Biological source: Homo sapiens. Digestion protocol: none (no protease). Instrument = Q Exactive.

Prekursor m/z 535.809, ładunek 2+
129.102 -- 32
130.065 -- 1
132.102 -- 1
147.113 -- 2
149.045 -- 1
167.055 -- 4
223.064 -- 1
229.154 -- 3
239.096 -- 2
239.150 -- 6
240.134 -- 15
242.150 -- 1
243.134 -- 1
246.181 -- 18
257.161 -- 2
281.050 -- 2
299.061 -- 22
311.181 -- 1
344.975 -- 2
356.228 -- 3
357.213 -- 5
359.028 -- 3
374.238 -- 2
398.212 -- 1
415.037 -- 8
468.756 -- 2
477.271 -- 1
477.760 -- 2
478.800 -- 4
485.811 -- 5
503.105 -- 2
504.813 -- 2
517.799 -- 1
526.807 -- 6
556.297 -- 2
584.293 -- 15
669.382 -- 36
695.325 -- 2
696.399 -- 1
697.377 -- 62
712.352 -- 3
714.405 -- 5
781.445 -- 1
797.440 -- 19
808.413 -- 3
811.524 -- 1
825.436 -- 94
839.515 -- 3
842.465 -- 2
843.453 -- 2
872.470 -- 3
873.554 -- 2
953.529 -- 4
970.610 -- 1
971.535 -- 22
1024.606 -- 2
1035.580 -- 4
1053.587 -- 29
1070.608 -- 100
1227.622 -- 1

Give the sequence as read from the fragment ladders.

From precursor m/z 535.809 and charge 2+, the neutral mass comes to 1069.603 Da.

b ions, from the N-terminus, starting at a proton (1.007):
b(n) 311.181: +310.174 = a gap of unknown composition
b(n) 398.212: +87.031 = S
b(n) 584.293: +186.081 = W
b(n) 697.377: +113.084 = L/I
b(n) 825.436: +128.059 = Q
b(n) 953.529: +128.093 = K
Delta mass, final b ion to full peptide (MH+ minus water): 99.07 = V

Together the steps give [gap 310.174]SWLQKV, with each open stretch written as its mass. L stands for leucine or isoleucine, which have the same mass.

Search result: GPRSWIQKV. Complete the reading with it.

310.174: GPR, 310.175 by calculation
The whole peptide comes to 1069.603 Da, against 1069.603 measured.

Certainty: very strong
Annotated peaks:
mz,ion
229.154,y2-NH3
246.181,y2
311.181,b3
356.228,y3-H2O
357.213,y3-NH3
374.238,y3
398.212,b4
468.756,b8-NH3++
477.271,b8++
526.807,prec-H2O++
556.297,a5
584.293,b5
669.382,a6
697.377,b6
797.440,a7
808.413,b7-NH3
825.436,b7
953.529,b8
1070.608,prec